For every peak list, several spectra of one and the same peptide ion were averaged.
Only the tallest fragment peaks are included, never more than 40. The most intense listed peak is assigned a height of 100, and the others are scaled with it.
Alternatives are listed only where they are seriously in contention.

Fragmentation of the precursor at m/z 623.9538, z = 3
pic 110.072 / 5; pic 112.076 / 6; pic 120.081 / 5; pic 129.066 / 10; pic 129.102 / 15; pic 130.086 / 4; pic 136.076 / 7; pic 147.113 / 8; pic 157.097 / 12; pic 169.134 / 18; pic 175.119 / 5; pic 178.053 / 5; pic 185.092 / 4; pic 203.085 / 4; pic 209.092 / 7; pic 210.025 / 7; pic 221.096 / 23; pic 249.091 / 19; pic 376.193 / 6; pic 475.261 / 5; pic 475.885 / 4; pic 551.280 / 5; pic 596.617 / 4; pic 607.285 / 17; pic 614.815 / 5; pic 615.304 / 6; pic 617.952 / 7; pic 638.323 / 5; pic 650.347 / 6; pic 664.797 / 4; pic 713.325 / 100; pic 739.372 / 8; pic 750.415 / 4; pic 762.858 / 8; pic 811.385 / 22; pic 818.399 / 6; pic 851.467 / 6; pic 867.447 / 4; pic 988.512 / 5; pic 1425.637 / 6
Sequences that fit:
  M[+15.9949]TPVPDC[+57.0215]GEKTYVGSGR - 99%
Monoisotopic mass: 1868.8397 Da
Share of listed intensity explained: 67%
Backbone bonds with an ion: 10 of 16
Protein match: Uncharacterized oxidoreductase YghA (yghA, P0AG84)
Position in protein: 30-46
Taxon: Escherichia coli
Order not shown by the fragments: M1-T2, C7-K10, G14-G16
Annotated peaks:
ion	m/z
y13++	713.33
a2+	221.10
y15++	811.39
b2+	249.09
y11++	607.29
VG-CO internal	129.10
VG internal	157.10
y7+	739.37
y14++	762.86
Imm-Y	136.08
precursor-H2O+++	617.95
y4+	376.19
y13+	1425.64
y6+	638.32
y5+	475.26
y1+	175.12
b2-CH4SO+	185.09
y12++	664.80

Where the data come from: The sample was taken from Escherichia coli. Frag. method: HCD.